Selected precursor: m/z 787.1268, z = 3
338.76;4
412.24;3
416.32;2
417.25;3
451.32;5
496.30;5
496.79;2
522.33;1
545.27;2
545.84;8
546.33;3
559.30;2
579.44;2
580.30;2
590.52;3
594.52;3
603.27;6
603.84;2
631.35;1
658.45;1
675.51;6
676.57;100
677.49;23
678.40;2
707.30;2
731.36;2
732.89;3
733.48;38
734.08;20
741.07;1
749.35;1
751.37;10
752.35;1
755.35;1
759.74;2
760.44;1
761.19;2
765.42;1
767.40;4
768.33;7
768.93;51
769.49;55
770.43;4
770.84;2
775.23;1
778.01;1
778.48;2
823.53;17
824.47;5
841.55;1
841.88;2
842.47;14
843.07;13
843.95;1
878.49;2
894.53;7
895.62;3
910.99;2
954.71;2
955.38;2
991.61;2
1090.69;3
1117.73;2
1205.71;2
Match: [TMTpro]-FQQGLLVDFLAFPQK[TMTpro]
Probability: 0.99
Mods: a TMTpro tag on the N-terminus and a TMTpro tag on K15; Elemental formula: C101[13C]14H177N21[15N]4O27; Bond coverage: 10 of 14; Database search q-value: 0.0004; Protein match: Spindle assembly abnormal protein 6 homolog (SASS6, Q6UVJ0); Residues: 72-86
Labelled peaks: 676.57 is y_3, 768.93 is b_11++, 733.48 is b_10++, 677.49 is y_3 iso1, 823.53 is y_4, 842.47 is b_12++, 545.84 is b_7++, 894.53 is y_5, 603.27 is b_8++, 451.32 is y_1, 824.47 is y_4 iso1, 338.76 is y_3++, 412.24 is y_4++, 594.52 is b_8-H2O++, 1090.69 is b_7, 895.62 is y_5 iso1, 954.71 is y_14++, 579.44 is y_2, 878.49 is b_5, 1205.71 is b_8, 991.61 is b_6

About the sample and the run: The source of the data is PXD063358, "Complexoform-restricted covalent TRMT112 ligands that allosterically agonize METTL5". The sample derives from Homo sapiens. Recorded for this sample: strain: Ramos; material: cells; extract: streptavidin enrichment of probe-labelled proteins (protein-directed ABPP); method: TMT multiplex, MS3, Orbitrap; multiplexed conditions: DMSO or competitors FWG-1A, FWG-1B, FWG-2A, FWG-2B (50 µM, 3 h) followed by alkyne probes FWG-3A, FWG-3B, FWG-4A, FWG-4B (10 µM, 1 h); fraction: 01. Protease: trypsin. The experiment used CID for fragmentation. Fragment tolerance: 0.5 m/z.